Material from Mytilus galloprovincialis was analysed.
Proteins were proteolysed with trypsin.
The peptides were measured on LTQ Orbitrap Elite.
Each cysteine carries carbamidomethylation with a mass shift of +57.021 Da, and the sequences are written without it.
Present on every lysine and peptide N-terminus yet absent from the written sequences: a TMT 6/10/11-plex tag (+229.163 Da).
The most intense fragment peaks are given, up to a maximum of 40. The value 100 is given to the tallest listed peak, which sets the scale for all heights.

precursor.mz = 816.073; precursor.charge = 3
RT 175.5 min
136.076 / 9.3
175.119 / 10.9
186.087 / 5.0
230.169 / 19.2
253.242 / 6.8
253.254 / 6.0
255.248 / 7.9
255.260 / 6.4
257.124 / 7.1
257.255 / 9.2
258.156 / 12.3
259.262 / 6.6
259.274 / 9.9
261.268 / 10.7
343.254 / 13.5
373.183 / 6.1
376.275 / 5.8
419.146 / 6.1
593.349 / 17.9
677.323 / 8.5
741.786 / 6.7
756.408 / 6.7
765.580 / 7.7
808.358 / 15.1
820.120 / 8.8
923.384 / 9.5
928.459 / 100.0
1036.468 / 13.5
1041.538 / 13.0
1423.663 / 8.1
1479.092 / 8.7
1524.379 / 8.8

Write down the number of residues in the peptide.
Length: 20 residues.

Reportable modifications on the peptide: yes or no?
No, none to report.

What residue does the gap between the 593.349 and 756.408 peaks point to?
A difference of 163.059 is observed; it matches tyrosine (Y), residue mass 163.063.

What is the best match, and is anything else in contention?
LYSYGDIQGALLDMSAENTR (secure)

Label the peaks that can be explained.
928.459 b_6 | 230.169 whole tag | 593.349 b_3 | 808.358 y_7 | 1036.468 y_9 | 343.254 b_1 | 1041.538 b_7 | 258.156 y_2-H2O | 175.119 y_1 | 923.384 y_8 | 136.076 immonium Y | 677.323 y_6 | 257.124 QGA internal | 756.408 b_4 | 373.183 y_3-NH3 | 186.087 QG internal

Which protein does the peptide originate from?
Family 31 glucosidase KIAA1161 (MGAL_10B063783, A0A8B6H031), residues 440 to 459.

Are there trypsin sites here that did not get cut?
Zero.

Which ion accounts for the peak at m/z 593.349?
The identity of the m/z 593.349 peak is b_3: the first 3 residues (LYS), charge 1+.